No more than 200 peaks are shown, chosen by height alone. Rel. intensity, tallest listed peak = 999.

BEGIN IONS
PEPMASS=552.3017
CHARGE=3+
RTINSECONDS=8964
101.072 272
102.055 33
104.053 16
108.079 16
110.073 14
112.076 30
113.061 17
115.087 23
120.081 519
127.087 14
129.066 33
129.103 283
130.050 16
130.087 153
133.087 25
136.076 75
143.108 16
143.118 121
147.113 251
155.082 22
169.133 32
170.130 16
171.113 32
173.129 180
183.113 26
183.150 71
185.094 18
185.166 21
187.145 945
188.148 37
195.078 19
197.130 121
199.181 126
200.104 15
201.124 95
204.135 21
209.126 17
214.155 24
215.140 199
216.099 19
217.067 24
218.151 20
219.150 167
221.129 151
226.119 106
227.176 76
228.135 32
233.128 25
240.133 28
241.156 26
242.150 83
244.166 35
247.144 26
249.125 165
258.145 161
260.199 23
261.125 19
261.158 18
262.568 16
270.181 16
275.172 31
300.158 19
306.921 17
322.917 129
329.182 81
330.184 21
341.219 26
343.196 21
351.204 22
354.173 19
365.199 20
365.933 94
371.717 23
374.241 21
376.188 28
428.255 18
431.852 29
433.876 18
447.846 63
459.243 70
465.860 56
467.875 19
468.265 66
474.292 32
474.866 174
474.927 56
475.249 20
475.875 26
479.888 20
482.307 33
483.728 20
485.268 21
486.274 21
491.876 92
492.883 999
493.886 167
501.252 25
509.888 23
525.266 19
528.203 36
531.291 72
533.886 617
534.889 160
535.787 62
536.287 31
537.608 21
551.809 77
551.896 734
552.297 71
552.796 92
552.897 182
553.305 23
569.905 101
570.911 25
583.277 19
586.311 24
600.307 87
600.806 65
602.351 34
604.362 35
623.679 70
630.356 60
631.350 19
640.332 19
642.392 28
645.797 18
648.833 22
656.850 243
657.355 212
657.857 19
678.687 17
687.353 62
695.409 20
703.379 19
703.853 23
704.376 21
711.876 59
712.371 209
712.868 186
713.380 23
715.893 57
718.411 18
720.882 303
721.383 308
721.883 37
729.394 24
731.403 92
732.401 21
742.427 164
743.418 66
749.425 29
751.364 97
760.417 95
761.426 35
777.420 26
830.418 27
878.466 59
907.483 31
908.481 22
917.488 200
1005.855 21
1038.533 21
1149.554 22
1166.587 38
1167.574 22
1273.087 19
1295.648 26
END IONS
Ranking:
- TLQLEYRFETVQK: 0.99
Formula: C75H119N19O23
Monoisotopic mass: 1653.8726 Da
Explained intensity: 38%
Cleavages seen: 8 of 12
Source protein: Copine-1 (CPNE1, Q99829)
Residues: 61-73
Species: Homo sapiens
Residues whose order the peaks leave open: Y6-T10
Annotation: 101.07 imm Q, 102.06 imm E, 120.08 imm F, 129.10 y1-H2O, 130.09 y1-NH3, 136.08 imm Y, 147.11 y1, 187.15 a2, 188.15 a2 iso1, 197.13 b2-H2O, 215.14 b2, 258.15 y2-NH3, 275.17 y2, 329.18 int(TVQ), 330.18 int(TVQ) iso1, 343.20 b3, 374.24 y3, 535.79 y8^2, 536.29 y8^2 iso1, 552.30 p^3, 600.31 y9^2, 600.81 y9^2 iso1, 656.85 y10^2, 657.36 y10^2 iso1, 657.86 y10^2 iso2, 711.88 y11-H2O^2, 712.37 y11-NH3^2, 712.87 y11-NH3^2 iso1, 720.88 y11^2, 721.38 y11^2 iso1, 721.88 y11^2 iso2, 777.42 y12^2

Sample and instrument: The sample is from Homo sapiens. Recorded for this sample: material: colorectal tissue, microdissected cells (FFPE); clinical group: cancer. Protease used: trypsin. Fragmentation mode: HCD.